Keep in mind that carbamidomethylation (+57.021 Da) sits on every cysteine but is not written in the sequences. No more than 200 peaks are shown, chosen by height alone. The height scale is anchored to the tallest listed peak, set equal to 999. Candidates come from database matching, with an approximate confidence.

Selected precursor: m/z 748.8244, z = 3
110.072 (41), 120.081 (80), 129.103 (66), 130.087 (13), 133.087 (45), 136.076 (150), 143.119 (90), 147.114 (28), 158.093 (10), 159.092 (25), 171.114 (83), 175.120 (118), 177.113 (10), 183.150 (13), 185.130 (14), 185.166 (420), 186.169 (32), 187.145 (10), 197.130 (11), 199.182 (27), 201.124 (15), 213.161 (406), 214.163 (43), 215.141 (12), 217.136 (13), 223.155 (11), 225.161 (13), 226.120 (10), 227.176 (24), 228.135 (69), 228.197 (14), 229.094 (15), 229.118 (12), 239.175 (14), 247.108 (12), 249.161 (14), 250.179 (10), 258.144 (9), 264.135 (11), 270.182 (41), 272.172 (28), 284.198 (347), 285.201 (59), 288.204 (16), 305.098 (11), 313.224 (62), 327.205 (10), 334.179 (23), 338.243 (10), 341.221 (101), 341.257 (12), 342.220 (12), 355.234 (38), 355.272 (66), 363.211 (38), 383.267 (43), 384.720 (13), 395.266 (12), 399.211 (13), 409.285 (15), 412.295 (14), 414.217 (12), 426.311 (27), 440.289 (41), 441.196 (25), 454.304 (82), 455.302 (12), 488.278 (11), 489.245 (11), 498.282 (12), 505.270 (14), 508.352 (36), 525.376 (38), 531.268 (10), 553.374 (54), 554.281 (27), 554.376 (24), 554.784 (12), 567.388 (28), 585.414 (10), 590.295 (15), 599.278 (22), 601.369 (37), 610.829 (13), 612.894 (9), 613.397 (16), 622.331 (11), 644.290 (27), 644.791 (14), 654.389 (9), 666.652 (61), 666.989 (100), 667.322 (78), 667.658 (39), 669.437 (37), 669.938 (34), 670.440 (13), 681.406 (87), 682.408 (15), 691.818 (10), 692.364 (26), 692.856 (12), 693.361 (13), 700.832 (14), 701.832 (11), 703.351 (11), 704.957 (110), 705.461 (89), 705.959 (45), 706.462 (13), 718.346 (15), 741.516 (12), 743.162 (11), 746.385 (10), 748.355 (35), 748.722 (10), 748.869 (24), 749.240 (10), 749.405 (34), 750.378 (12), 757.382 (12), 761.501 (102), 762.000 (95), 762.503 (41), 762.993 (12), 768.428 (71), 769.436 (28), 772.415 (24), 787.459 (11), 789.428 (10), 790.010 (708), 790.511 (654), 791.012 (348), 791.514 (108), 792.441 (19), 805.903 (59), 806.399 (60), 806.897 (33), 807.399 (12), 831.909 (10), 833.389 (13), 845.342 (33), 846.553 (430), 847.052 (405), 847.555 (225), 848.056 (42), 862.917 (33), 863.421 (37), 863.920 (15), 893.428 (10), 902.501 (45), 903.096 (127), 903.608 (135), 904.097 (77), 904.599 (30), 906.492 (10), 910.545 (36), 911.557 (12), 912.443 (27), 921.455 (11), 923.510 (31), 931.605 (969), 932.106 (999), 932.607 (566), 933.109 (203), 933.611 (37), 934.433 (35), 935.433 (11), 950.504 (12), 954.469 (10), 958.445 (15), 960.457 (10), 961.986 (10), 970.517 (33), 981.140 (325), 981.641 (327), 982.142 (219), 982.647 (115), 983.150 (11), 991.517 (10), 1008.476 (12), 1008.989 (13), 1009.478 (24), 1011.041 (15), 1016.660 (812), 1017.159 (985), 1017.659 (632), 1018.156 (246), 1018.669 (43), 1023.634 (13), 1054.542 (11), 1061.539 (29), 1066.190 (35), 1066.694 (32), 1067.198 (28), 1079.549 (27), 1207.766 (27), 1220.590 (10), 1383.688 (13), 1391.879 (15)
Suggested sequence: LVAVGLLGIALALLGERLLALR 99%
Elemental formula: C105H190N28O25
Calculated mass: 2243.4457 Da
Error: +2.5 ppm
Bond coverage: 15 of 21
Protein: Serum paraoxonase/arylesterase 2 (PON2, Q15165)
Location: 4-25
Organism: Homo sapiens
Precursor neutral mass: 2243.451 Da
Residues whose order the peaks leave open: A12-E16, L18-A20
Assigned peaks:
y18++ 13C	932.11
y20++ 13C	1017.16
y18++	931.61
y20++	1016.66
y15++	790.01
y15++ 13C	790.51
y20++ 13C2	1017.66
y18++ 13C2	932.61
y16++	846.55
a2	185.17
b2	213.16
y16++ 13C	847.05
y15++ 13C2	791.01
b3	284.20
y19++ 13C	981.64
y19++	981.14
y20++ 13C3	1018.16
y16++ 13C2	847.56
y19++ 13C2	982.14
y18++ 13C3	933.11
y17++	903.10
y1	175.12
y19++ 13C3	982.65
y13++	704.96
y15++ 13C3	791.51
y14++	761.50
internal AVGL	341.22
y14++ 13C	762.00
internal VA-CO	143.12
y13++ 13C	705.46
internal VA	171.11
internal AVG	228.14
a4	355.27
b3 13C	285.20
b6	553.37
y13++ 13C2	705.96
b4	383.27
b2 13C	214.16
y16++ 13C3	848.06
b5	440.29
internal VAV	270.18
y14++ 13C2	762.50
a6	525.38
internal LGIA	355.23
y12++	669.44
y8-NH3	910.55
y21++	1066.19
y12++ 13C	669.94
y21++ 13C	1066.69
a2 13C	186.17
y21++ 13C2	1067.20
internal LL-CO	199.18
y11-NH3	1207.77
internal LL	227.18
b6 13C	554.38
y2	288.20
y13-NH3	1391.88
a5	412.30
internal IA	185.13
y12++ 13C2	670.44
y9-NH3	1023.63
y13++ 13C3	706.46
y6	741.52
internal VAVG	327.21
y1-NH3	158.09
y5	585.41
y11++	612.89

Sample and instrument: organism=Homo sapiens. Digestion protease: trypsin. Which fragmentation method? HCD.